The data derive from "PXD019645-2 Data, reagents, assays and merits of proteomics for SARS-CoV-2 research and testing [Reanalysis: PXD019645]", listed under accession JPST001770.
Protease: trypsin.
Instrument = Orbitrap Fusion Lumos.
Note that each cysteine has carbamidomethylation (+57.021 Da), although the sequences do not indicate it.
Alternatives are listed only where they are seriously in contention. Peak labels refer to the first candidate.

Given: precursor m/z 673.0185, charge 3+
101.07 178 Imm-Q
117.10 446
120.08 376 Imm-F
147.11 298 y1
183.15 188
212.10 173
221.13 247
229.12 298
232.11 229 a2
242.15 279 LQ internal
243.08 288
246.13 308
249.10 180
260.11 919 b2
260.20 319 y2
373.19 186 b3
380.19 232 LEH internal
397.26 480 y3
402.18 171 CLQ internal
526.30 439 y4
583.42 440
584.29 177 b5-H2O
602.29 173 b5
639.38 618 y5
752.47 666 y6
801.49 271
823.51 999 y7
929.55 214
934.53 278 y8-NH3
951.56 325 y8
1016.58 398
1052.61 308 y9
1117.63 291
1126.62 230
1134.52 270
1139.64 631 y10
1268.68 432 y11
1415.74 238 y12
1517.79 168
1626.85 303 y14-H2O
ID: VCLQTFESTQALLEHLK
Conf.: 99%
Modified residues: only the fixed ones; Monoisotopic mass: 2016.0350 Da; Share of listed intensity explained: 68%; Bonds covered: 14 of 16; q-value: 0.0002